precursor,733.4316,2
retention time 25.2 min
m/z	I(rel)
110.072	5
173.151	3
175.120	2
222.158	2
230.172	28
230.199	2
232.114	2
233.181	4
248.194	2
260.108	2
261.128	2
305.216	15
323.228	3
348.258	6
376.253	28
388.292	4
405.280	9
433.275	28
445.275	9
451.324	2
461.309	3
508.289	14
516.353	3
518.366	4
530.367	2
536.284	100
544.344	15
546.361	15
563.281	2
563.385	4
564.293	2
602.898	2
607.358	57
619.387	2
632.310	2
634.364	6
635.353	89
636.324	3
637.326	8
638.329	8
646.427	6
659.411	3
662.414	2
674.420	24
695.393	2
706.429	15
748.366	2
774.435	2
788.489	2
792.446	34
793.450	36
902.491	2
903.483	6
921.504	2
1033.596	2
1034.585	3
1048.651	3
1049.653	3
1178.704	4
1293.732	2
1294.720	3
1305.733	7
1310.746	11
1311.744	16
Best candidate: [TMTpro]-QLQPK[TMTpro]ED (confidence 0.80)
Observed mass: 1464.849 Da
Ion assignments: 305.216 -> tag ion | 405.280 -> a1 | 433.275 -> b1 | 508.289 -> y6-H2O^2 | 518.366 -> a2 | 546.361 -> b2 | 646.427 -> a3 | 659.411 -> internal-PK[TMTpro]E | 674.420 -> b3 | 695.393 -> y3 | 774.435 -> y4-H2O | 792.446 -> y4 | 902.491 -> y5-H2O | 903.483 -> y5-NH3 | 1033.596 -> y6

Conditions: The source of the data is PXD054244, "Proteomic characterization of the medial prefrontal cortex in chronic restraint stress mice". The specimen is from Mus musculus. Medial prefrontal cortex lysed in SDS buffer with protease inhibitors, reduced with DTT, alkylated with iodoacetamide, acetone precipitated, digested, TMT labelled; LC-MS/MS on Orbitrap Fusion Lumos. Sample conditions: material: medial prefrontal cortex. The proteins were cleaved with trypsin. Mass spectrometer used: Orbitrap Fusion Lumos.